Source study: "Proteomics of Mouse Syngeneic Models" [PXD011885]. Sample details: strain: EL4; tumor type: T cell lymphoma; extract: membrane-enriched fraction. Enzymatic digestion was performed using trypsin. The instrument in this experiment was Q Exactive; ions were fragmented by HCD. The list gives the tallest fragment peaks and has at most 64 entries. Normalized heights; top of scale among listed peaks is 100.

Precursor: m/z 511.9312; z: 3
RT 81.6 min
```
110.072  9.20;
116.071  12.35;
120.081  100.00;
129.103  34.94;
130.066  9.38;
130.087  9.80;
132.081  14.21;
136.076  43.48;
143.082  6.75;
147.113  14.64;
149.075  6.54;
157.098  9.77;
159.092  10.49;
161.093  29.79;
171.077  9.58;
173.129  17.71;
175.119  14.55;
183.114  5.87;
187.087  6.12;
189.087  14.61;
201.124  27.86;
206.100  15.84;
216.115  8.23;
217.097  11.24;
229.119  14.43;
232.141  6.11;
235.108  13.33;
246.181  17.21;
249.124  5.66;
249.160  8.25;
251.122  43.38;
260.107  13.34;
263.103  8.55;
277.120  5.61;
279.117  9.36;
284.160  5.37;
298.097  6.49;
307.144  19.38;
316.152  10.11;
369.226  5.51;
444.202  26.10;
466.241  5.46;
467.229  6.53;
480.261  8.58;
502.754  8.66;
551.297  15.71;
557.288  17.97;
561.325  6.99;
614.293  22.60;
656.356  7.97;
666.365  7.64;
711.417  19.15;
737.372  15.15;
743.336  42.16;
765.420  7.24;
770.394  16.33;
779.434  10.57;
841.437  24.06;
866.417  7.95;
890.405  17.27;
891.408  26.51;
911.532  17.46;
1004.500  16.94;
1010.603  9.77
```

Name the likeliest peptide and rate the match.
TSLDLYANVIHC[Carbamidomethyl]K
ID confidence: 99%

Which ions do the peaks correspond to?
147.11 = y1, 307.14 = y2, 444.20 = y3, 557.29 = y4, 656.36 = y5, 770.39 = y6, 841.44 = y7, 1004.50 = y8, 502.75 = y8^2, 189.09 = b2, 129.10 = y1-H2O, 130.09 = y1-NH3, 171.08 = b2-H2O, 284.16 = b3-H2O, 161.09 = a2, 316.15 = internal-SLD, 110.07 = H immonium, 136.08 = Y immonium

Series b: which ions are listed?
b2.